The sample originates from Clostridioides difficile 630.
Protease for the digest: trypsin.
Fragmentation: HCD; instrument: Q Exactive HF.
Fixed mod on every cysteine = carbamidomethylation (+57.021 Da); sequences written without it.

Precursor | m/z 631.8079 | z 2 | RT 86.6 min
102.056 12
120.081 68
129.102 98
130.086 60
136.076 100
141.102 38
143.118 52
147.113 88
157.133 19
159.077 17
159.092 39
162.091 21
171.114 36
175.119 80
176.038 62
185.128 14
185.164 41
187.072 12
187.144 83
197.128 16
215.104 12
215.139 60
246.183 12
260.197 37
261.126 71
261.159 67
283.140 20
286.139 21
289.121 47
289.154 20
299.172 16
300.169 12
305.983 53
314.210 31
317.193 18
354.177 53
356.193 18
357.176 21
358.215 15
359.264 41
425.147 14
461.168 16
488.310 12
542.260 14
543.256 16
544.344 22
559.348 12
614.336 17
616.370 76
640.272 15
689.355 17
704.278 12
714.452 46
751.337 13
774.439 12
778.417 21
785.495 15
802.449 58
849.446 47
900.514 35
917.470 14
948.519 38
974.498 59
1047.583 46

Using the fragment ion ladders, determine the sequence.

The neutral mass of the precursor (m/z 631.8079, 2+) is 1261.601 Da.

y fragments, read from the C-terminus, starting with one water and one proton (19.018):
y1 147.113: +128.095 = K
y2 260.197: +113.084 = L/I
y3 359.264: +99.067 = V
y4 488.310: +129.046 = E
y5 559.348: +71.038 = A
y6 616.370: +57.022 = G
y7 802.449: +186.079 = W
y8 917.470: +115.021 = D
y9 974.498: +57.028 = G
From the last y ion to the intact peptide (MH+): 288.11 = a gap consistent with C(+57.02) + K

b series from the N-terminal end, starting value H+ (1.007):
b1 176.038: +175.031 = M(+15.99) with the terminal +27.99
b2 289.121: +113.083 = L/I
b4 461.168: +172.047 = a gap consistent with D + G
b6 704.278: +243.110 = a gap consistent with D + K, or G + W

Result: [Formyl]-M[Oxidation]LGDWGAEVIK, 1261.601 Da (calculated). Note that the steps do not separate L from I.

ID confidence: 90%
Peak annotations:
102.056,imm E
129.102,y1-H2O
130.086,y1-NH3
147.113,y1
159.092,imm W
176.038,b1
260.197,y2
261.126,a2
286.139,int(LGD)
289.121,b2
300.169,y6-NH3^2
357.176,int(GAEV)
359.264,y3
461.168,b4
488.310,y4
559.348,y5
616.370,y6
640.272,b6-CH4SO
704.278,b6
802.449,y7
917.470,y8
974.498,y9